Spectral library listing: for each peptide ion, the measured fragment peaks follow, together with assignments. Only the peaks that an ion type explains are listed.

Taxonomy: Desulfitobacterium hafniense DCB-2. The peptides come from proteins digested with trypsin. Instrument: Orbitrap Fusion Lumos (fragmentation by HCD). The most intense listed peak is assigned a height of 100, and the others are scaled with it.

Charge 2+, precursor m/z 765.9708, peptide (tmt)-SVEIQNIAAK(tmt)
230.17/100 = whole tag
317.20/11 = b1
376.28/30 = y1
416.27/6 = b2
447.32/9 = y2
518.35/7 = y3
545.32/21 = b3
658.40/6 = b4
757.45/7 = precursor-NH3²⁺
786.46/5 = b5
900.50/7 = b6
1013.59/5 = b7
1084.63/6 = b8
Probability: 0.99

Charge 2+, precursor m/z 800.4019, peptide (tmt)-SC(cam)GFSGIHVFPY
110.07/100 = imm. H
120.08/7 = imm. F
230.17/5 = whole tag
279.14/30 = y2
524.77/6 = y9-H2O²⁺
534.26/6 = b3
538.27/8 = b8²⁺
653.33/3 = a4
681.33/10 = b4
768.36/8 = b5
797.38/3 = a6
807.37/7 = b6-H2O
825.38/64 = b6
910.47/33 = a7
938.47/79 = b7
939.47/89 = b7 iso1
1047.54/5 = a8
1048.53/5 = y9-H2O
1075.52/10 = b8
Probability: 0.98

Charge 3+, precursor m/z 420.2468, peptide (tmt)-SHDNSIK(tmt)
110.07/22 = imm. H
227.64/33 = b2²⁺
230.17/77 = whole tag
285.15/35 = b3²⁺
289.21/7 = a1
317.20/21 = b1
333.17/3 = b4-H2O²⁺
333.66/7 = b4-NH3²⁺
342.17/18 = b4²⁺
359.25/2 = y1-NH3
376.28/100 = y1
376.68/8 = b5-H2O²⁺
385.69/4 = b5²⁺
426.27/11 = a2
436.25/3 = b2-H2O
454.26/22 = b2
489.36/19 = y2
569.29/21 = b3
576.40/16 = y3
673.41/2 = y4-NH3
683.34/4 = b4
690.44/5 = y4
742.37/2 = a5
752.36/3 = b5-H2O
770.36/3 = b5
Probability: 0.99

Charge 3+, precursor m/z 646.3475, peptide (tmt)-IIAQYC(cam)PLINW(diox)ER
101.07/9 = imm. Q
112.09/3 = imm. R-NH3
133.04/30 = imm. C(cam)
136.08/86 = imm. Y
158.09/5 = y1-NH3
175.12/21 = y1
183.15/32 = PL-CO internal
200.10/8 = AQ internal
211.14/16 = PL internal
228.14/4 = IN internal
230.17/28 = whole tag
304.16/5 = y2
315.26/15 = a1
324.23/3 = PLI internal
333.12/4 = NW(diox) internal
343.26/36 = b1
371.18/2 = C(cam)PL internal
428.34/4 = a2
438.27/3 = PLIN internal
456.34/44 = b2
462.17/3 = NW(diox)E internal
480.25/3 = y7²⁺
499.38/4 = a3
505.21/29 = y3-NH3
522.23/5 = y3
527.38/62 = b3
619.25/7 = y4-NH3
627.44/17 = a4
636.28/19 = y4
655.44/100 = b4
732.33/2 = y5-NH3
749.36/34 = y5
790.51/9 = a5
818.50/29 = b5
862.45/14 = y6
942.48/7 = y7-NH3
950.54/7 = a6
959.50/85 = y7
978.53/8 = b6
1119.53/5 = y8
1282.59/3 = y9
1283.60/4 = y9 iso1
Probability: 0.90

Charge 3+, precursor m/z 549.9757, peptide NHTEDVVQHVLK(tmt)
101.07/5 = imm. Q
110.07/67 = imm. H
203.10/2 = TE-CO internal
209.14/10 = HV-CO internal
221.10/7 = HT-H2O internal
224.12/6 = a2
228.14/2 = VQ internal
230.17/19 = whole tag
231.10/5 = TE internal
235.08/35 = b2-NH3
237.14/7 = HV internal
239.12/3 = HT internal
245.08/3 = ED internal
252.11/40 = b2
266.13/3 = QH internal
328.12/3 = TED-H2O internal
335.15/2 = b3-H2O
336.13/5 = b3-NH3
344.15/3 = EDV internal
346.13/16 = TED internal
353.16/5 = b3
363.25/8 = y4²⁺
365.20/4 = VQH internal
376.28/42 = y1
445.20/6 = TEDV internal
465.18/2 = b4-NH3
482.20/2 = b4
483.19/3 = HTED internal
489.36/100 = y2
579.22/4 = b5-H2O
580.20/7 = b5-NH3
588.43/54 = y3
597.23/15 = b5
668.30/4 = a6
678.29/5 = b6-H2O
679.27/6 = b6-NH3
696.30/19 = b6
725.49/24 = y4
777.36/4 = b7-H2O
778.34/4 = b7-NH3
795.37/10 = b7
836.52/7 = y5-NH3
853.55/6 = y5
905.41/3 = b8-H2O
906.40/4 = b8-NH3
923.43/6 = b8
952.62/2 = y6
Probability: 0.99